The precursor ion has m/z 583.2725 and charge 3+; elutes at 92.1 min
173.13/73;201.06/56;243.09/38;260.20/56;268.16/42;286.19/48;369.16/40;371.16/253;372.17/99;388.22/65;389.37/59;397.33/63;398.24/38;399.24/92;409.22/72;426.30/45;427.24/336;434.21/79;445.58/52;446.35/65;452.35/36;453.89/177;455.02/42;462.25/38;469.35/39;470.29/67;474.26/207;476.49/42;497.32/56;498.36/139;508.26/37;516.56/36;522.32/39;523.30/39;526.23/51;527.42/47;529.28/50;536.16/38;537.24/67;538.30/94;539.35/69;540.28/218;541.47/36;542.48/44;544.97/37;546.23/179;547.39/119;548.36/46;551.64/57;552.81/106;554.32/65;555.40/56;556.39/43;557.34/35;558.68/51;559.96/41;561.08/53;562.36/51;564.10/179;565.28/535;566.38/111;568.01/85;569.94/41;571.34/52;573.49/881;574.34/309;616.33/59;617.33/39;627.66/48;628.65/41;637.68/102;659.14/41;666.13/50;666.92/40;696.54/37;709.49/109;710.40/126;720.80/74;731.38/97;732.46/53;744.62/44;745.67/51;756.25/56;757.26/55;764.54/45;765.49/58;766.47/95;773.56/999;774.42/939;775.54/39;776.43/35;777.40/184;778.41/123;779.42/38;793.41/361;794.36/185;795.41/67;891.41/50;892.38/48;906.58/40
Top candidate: SIGASVEFH[+15.9949]C[+57.0215]AVPSDR
Probability: 0.70
Could also be: something unlisted - 0.30
Fragment ions:
y4	474.26
y5 +V	573.49
y12^2+	710.40
b2 +SI	201.06
b12^2+	637.68
y9^2+ or b10^2+	552.81
y5 13C	574.34

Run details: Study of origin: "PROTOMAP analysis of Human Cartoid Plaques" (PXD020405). The sample was taken from Homo sapiens. Conditions of this sample: material: carotid atherosclerotic plaque tissue; clinical group: carotid atherosclerosis; method: SDS-PAGE in-gel tryptic digest, label-free LC-MS/MS; fraction: gel band 1. Enzyme used for proteolysis: trypsin. Fragmentation | CID. MS2 resolution: low (0.5 m/z tolerance).